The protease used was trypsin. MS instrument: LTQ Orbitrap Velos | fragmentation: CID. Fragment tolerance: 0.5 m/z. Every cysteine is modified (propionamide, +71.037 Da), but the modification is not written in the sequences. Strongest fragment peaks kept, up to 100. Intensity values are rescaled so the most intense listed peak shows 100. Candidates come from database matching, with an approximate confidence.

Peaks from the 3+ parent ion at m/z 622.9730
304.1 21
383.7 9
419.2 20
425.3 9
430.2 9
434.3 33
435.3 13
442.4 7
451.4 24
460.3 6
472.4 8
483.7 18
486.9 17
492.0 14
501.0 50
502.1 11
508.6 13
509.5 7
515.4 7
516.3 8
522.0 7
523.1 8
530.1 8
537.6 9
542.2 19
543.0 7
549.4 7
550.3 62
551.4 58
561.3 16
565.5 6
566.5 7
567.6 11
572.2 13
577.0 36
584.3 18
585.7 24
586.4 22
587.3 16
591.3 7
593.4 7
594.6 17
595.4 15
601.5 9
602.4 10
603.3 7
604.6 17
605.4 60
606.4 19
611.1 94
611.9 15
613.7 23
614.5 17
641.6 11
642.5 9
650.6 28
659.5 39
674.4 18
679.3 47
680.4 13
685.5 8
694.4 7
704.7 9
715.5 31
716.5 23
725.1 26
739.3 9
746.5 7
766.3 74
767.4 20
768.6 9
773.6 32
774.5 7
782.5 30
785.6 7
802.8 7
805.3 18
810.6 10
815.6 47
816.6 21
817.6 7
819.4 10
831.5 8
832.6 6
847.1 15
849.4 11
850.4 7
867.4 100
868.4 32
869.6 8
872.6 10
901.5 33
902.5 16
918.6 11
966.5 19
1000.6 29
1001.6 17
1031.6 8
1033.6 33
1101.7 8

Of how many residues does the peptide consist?
Length: 16 residues.

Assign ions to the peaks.
304.1 [y2+] | 419.2 [y3+] | 550.3 [y4+] | 679.3 [y5+] | 766.3 [y6+] | 383.7 [y6++] | 867.4 [y7+] | 434.3 [y7++] | 966.5 [y8+] | 483.7 [y8++] | 577.0 [y9++] | 715.5 [b7+] | 901.5 [b8+] | 451.4 [b8++] | 1000.6 [b9+] | 501.0 [b9++] | 1101.7 [b10+] | 659.5 [b12++] | 725.1 [b13++] | 782.5 [b14++] | 847.1 [b15++] | 849.4 [y7-H2O+] | 773.6 [b14-H2O++] | 680.4 [y5+ 13C] | 767.4 [y6+ 13C] | 868.4 [y7+ 13C] | 902.5 [b8+ 13C] | 1001.6 [b9+ 13C]

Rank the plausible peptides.
KVATALMWVTSEMDER (high, 99%)

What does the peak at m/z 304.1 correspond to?
The annotation at m/z 304.1 is y2+, which stands for the last 2 residues (ER), charge 1+.